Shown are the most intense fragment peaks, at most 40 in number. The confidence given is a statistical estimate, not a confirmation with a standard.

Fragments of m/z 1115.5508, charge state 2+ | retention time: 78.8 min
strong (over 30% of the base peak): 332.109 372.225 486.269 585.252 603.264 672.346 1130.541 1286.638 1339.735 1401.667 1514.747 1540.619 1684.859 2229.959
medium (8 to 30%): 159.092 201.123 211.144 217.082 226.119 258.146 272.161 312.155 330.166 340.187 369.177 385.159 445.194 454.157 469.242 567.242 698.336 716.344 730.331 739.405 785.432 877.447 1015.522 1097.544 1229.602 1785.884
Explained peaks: 372.225: y3 +PQK; 486.269: y4 +N; 672.346: y5 +W; 785.432: y6 +I; 1015.522: y8 +TE; 1130.541: y9 +D; 1286.638: y11 +GV; 1401.667: y12 +N(deam); 1514.747: y13 +L; 1684.859: y15 +GI; 1785.884: y16 +T; 217.082: b2 +SE; 332.109: b3 +D; 445.194: b4 +L; 603.264: b6 +TG; 716.344: b7 +I; 258.146: y2-NH3; 469.242: y4-NH3; 585.252: b6-H2O; 698.336: b7-H2O; 226.119: internal-PQ; 272.161: internal-LTG; 312.155: internal-DLT-H2O; 330.166: internal-DLT; 159.092: immonium W
Assignment: SEDLTGILN(deam)GVDTEIWNPQK 99%
Mods: deamidation on N9 | Elemental formula: C97H152N24O36 | Calculated mass: 2229.0801 Da | Error: +3.1 ppm | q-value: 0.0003 | Observed mass: 2229.087 Da | Order taken from the database: S1-E2, G10-V11, T13-E14, P18-K20

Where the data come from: Experimental condition: organism: Treponema phagedenis; material: cell pellet. Proteolysis was carried out with trypsin. Spectra were acquired on Q Exactive.